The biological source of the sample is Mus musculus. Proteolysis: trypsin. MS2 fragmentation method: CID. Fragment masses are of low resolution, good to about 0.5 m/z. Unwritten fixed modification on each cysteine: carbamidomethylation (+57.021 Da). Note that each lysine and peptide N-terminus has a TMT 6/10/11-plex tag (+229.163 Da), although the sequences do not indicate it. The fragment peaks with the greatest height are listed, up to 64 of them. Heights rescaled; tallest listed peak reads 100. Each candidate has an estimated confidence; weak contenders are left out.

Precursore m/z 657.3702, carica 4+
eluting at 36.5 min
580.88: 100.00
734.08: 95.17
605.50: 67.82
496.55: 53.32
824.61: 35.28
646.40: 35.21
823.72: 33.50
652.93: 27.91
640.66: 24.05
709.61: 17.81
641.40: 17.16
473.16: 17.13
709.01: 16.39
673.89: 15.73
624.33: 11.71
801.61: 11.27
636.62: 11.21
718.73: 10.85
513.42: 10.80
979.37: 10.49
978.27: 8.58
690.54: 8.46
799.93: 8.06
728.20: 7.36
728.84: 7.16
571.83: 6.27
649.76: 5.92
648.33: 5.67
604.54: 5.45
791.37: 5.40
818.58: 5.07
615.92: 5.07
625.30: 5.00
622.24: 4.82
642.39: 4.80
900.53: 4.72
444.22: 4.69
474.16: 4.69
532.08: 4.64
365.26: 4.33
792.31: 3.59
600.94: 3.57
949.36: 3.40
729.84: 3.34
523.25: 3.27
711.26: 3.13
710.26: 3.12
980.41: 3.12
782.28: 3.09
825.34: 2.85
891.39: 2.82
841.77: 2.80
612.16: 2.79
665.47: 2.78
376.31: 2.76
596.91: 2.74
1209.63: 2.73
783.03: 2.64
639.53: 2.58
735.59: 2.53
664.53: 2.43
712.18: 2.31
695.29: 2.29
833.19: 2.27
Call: VDRETNTDSVAPSPTVVRPK (0.99)
Chemical formula: C107[13C]8H194N30[15N]2O37 | Calculated monoisotopic mass: 2625.4492 Da | Precursor error: +1.0 ppm | Share of listed intensity explained: 55% | Cleavages seen: 11 of 19 | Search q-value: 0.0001 | From protein: Protein KIBRA (Wwc1, Q5SXA9) | Residues: 879-898 | Taxon: Mus musculus | Stretches of unproven order: V1-D2, R3-E4, T5-T7, P12-S13, P14-T15, V16-R18
Peak identities: y1 376.31; y2 473.16; y7++ 513.42; y9 1209.63; y9++ 605.50; y10++ 640.66; y11++ 690.54; y12++ 734.08; y13++ 791.37; y16++ 949.36; b2 444.22; b8++ 580.88; b9++ 624.33; b10++ 673.89; b11++ 709.61; b13++ 801.61; b15++ 900.53; b18+++ 718.73; precursor-H2O++++ 652.93; y2 isotope 474.16